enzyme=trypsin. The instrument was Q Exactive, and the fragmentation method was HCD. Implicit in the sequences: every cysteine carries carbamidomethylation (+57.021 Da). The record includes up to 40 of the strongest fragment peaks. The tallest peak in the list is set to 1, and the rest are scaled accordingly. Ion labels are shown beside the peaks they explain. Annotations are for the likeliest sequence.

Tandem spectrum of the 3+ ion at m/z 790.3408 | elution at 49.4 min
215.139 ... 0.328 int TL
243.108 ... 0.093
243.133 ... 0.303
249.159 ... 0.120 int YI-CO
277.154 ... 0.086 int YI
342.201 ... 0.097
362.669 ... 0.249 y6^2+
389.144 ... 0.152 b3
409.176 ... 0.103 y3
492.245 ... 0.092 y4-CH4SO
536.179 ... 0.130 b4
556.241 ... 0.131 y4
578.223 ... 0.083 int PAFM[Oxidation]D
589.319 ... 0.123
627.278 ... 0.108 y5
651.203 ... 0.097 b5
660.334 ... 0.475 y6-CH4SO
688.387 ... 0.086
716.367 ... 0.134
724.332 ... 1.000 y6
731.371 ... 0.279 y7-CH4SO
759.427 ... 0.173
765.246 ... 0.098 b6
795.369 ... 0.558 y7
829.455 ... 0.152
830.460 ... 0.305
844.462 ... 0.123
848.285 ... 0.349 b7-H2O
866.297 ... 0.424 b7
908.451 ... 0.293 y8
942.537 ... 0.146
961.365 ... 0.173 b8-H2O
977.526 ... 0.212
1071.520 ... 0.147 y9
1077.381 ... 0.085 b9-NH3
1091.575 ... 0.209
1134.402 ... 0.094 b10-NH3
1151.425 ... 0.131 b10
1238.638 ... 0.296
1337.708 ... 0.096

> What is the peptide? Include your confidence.
[Gln->pyro-Glu]-QYNM[Oxidation]DNTLDGFYIAPAFM[Oxidation]DK (confident)

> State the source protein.
Ribulose bisphosphate carboxylase/oxygenase activase, chloroplastic (LOC107798764, A0A1S4AKW3, Nicotiana tabacum), residues 125 to 144.

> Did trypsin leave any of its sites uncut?
It has none.

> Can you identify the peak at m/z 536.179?
m/z: 536.179 | Ion: b4 | Description: the first 4 residues (QYNM), charge 1+

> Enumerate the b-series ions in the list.
b3, b4, b5, b6, b7 and b10.